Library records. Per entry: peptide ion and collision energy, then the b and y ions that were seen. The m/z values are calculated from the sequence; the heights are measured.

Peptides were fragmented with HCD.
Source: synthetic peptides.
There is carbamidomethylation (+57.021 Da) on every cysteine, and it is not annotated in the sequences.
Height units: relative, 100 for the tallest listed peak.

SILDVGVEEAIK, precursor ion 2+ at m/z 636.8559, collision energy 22
147.113  8 y1,
201.123  66 b2,
260.197  3 y2,
314.207  20 b3,
331.234  3 y3,
422.742  4 y8++,
429.234  28 b4,
460.277  5 y4,
528.303  24 b5,
536.798  44 y10++,
585.324  5 b6,
589.319  14 y5,
593.340  2 y11++,
684.393  4 b7,
688.388  11 y6,
745.409  100 y7,
813.435  2 b8,
844.477  29 y8,
942.478  2 b9,
959.504  56 y9,
1013.515  2 b10,
1072.589  82 y10,
1126.599  3 b11

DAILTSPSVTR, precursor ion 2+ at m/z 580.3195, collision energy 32
175.119  4 y1,
187.071  23 b2,
276.167  2 y2,
280.164  3 y5++,
300.155  49 b3,
323.680  1 y6++,
413.239  5 b4,
462.267  2 y4,
514.287  2 b5,
559.320  35 y5,
646.352  43 y6,
747.400  100 y7,
860.484  74 y8,
973.568  4 y9

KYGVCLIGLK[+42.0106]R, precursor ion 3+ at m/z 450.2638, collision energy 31
175.119  8 y1,
229.658  2 y3++,
258.169  2 y4++,
304.647  4 b5++,
314.711  2 y5++,
345.224  10 y2,
448.255  9 b4,
458.309  8 y3,
515.330  100 y4,
608.286  22 b5,
628.414  21 y5,
721.370  27 b6,
741.498  3 y6

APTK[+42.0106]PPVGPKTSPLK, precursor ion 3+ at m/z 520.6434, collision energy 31
147.113  9 y1,
169.097  6 b2,
269.155  1 b5++,
270.145  2 b3,
357.250  2 y3,
385.742  3 y7++,
414.253  5 y8++,
440.250  6 b4,
512.313  9 y10++,
537.303  2 b5,
545.329  2 y5,
560.840  100 y11++,
602.340  5 b12++,
645.893  15 y12++,
696.417  11 y13++,
707.409  1 b14++,
733.424  2 b7,
744.943  5 y14++,
770.477  2 y7,
790.446  1 b8,
827.499  7 y8,
926.567  1 y9,
1023.620  5 y10,
1120.672  15 y11

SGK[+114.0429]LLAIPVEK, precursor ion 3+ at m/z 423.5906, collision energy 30
145.061  2 b2,
147.113  5 y1,
236.642  25 y4++,
276.155  24 y2,
293.184  7 y5++,
307.187  1 b5++,
328.703  4 y6++,
342.706  1 b6++,
375.224  11 y3,
387.199  12 b3,
472.277  100 y4,
500.283  14 b4,
585.361  9 y5,
613.367  7 b5,
656.398  18 y6,
684.404  35 b6,
769.482  3 y7,
797.488  1 b7

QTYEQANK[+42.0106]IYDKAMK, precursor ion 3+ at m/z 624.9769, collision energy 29
147.113  37 y1,
230.114  13 b2,
239.146  3 y4++,
278.153  17 y2,
349.190  19 y3,
378.191  12 y6++,
434.733  5 y7++,
477.285  29 y4,
519.786  22 y8++,
576.808  31 y9++,
592.312  28 y5,
612.326  92 y10++,
676.356  76 y11++,
740.877  89 y12++,
755.376  100 y6,
822.409  83 y13++,
863.909  5 b14++,
868.460  63 y7,
872.932  18 y14++,
1038.565  15 y8,
1152.608  15 y9,
1223.645  13 y10

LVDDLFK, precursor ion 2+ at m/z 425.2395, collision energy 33
147.113  31 y1,
213.160  15 b2,
294.181  83 y2,
328.187  1 b3,
407.265  27 y3,
443.214  12 b4,
522.292  26 y4,
637.319  100 y5,
736.388  66 y6

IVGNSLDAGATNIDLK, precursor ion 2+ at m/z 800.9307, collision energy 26
147.113  13 y1,
213.160  49 b2,
260.197  23 y2,
270.181  11 b3,
375.224  28 y3,
384.224  15 b4,
471.256  20 b5,
488.308  8 y4,
565.806  1 y11++,
584.340  9 b6,
602.351  12 y5,
609.322  2 y12++,
666.344  3 y13++,
694.854  27 y14++,
699.367  15 b7,
703.398  26 y6,
744.389  25 y15++,
770.404  7 b8,
774.436  16 y7,
827.426  3 b9,
831.457  79 y8,
898.463  4 b10,
902.494  54 y9,
999.511  4 b11,
1017.521  100 y10,
1113.553  3 b12,
1130.605  39 y11,
1217.637  31 y12,
1226.638  5 b13,
1331.680  9 y13,
1341.664  5 b14,
1388.702  64 y14,
1454.749  2 b15,
1487.770  2 y15

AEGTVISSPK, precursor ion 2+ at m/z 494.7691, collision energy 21
201.087  53 b2,
244.166  3 y2,
258.108  6 b3,
331.198  6 y3,
359.156  8 b4,
394.729  2 y8++,
418.230  12 y4,
458.225  6 b5,
459.251  4 y9++,
531.314  23 y5,
571.309  3 b6,
630.382  20 y6,
658.341  1 b7,
731.430  7 y7,
788.451  100 y8,
917.494  3 y9

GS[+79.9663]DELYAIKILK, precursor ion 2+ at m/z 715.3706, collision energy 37
147.113  100 y1,
260.197  37 y2,
373.281  23 y3,
501.376  26 y4,
685.497  44 y6,
848.560  56 y7,
961.644  17 y8